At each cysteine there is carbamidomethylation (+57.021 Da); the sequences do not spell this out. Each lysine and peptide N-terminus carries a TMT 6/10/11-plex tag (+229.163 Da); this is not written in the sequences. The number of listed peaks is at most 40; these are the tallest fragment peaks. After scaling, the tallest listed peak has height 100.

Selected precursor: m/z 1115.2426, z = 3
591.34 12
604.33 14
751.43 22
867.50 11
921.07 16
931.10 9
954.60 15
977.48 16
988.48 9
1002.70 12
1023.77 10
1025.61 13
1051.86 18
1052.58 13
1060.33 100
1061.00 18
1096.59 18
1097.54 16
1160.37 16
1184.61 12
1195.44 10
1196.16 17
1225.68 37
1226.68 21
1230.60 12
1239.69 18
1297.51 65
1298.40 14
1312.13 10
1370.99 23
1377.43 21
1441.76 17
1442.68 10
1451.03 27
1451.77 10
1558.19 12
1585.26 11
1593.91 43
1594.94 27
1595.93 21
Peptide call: TICFPEYTGANKYDEAASYIQSK, probability 99%
Mods: only the fixed ones
Precursor mass error: +0.3 ppm
Matched intensity: 67%
Cleavages seen: 15 of 22
Protein: Guanine nucleotide-binding protein G(i) subunit alpha-2 (GNAI2, P04899)
Species: Homo sapiens
Observed mass: 3342.706 Da
Peptide ends: one end was not made by the enzyme
Marked peaks:
y3	591.34
b3	604.33
b4	751.43
y5	867.50
b12^2	921.07
y12^2	931.10
y6	954.60
b6	977.48
y13^2	988.48
b13^2	1002.70
y14^2	1023.77
y7	1025.61
b14^2	1060.33
y8	1096.59
b16^2	1160.37
y17^2	1184.61
b17^2	1195.44
y9	1225.68
y9 M+1	1226.68
b18-17^2 or b18-18^2	1230.60
y19^2	1297.51
b19-17^2 or b19-18^2	1312.13
y20^2	1370.99
b20^2	1377.43
y21^2	1451.03

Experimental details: Organism: Homo sapiens. Experimental condition: fraction: 18. Protein cleavage by trypsin. The mass spectrometer used was Orbitrap Fusion Lumos, with CID as the fragmentation method. Fragment tolerance: 0.5 m/z.